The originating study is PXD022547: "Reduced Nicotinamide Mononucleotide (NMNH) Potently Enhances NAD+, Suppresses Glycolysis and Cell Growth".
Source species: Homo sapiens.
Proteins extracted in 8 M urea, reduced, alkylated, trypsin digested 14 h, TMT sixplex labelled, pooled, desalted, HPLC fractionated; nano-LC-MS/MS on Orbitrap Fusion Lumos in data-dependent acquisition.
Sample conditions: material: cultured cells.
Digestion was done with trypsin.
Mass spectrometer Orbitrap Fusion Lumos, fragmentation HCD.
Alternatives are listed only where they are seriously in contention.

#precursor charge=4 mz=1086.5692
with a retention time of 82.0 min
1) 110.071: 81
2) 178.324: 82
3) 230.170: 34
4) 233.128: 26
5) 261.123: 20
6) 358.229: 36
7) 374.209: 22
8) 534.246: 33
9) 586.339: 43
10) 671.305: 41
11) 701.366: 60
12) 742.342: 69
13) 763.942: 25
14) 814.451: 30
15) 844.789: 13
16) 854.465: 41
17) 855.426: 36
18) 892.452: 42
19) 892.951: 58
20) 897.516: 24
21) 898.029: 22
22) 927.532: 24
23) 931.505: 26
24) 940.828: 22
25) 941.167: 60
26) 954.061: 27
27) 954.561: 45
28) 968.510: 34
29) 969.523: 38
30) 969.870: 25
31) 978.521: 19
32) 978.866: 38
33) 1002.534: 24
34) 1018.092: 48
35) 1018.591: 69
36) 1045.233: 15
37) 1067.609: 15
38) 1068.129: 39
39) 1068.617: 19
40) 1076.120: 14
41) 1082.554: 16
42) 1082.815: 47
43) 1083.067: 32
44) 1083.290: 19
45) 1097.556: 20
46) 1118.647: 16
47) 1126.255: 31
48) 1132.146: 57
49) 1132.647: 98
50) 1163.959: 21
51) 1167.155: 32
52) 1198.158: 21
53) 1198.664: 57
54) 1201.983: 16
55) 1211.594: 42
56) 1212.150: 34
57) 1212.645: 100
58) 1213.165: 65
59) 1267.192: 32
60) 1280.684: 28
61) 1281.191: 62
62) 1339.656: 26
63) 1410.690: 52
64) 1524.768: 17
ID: [TMT6plex]-QIDDILSVASVRPAVLQVEC[Carbamidomethyl]HPYLAQNELIAHC[Carbamidomethyl]QAR, almost certain, 99%
Modifications: a TMT 6/10/11-plex tag on the N-terminus, carbamidomethylation on C20 and carbamidomethylation on C33 | Chemical formula: C186[13C]4H309N54[15N]O57S2 | Theoretical neutral mass: 4342.2517 Da | Precursor error: -0.9 ppm | Cleavages seen: 23 of 35 | Residues whose order the peaks leave open: I2-D3, S7-R12, P13-V15, V18-E19, P22-Y23, Q34-R36
Assigned peaks:
374.209: y3
534.246: y4
671.305: y5
742.342: y6
855.426: y7
968.510: y8
1097.556: y9
1211.594: y10
1339.656: y11
1410.690: y12
892.452: y15(2+)
358.229: b1
586.339: b3
701.366: b4
814.451: b5
927.532: b6
763.942: b12(2+)
897.516: b15(2+)
954.061: b16(2+)
1018.092: b17(2+)
1132.146: b19(2+)
1212.150: b20(2+)
1280.684: b21(2+)
940.828: b23(3+)
978.521: b24(3+)
233.128: internal PY-CO
261.123: internal PY
110.071: H immonium
230.170: cleaved tag
892.951: y15(2+) isotope
941.167: b23(3+) isotope
954.561: b16(2+) isotope
1018.591: b17(2+) isotope
1132.647: b19(2+) isotope
1281.191: b21(2+) isotope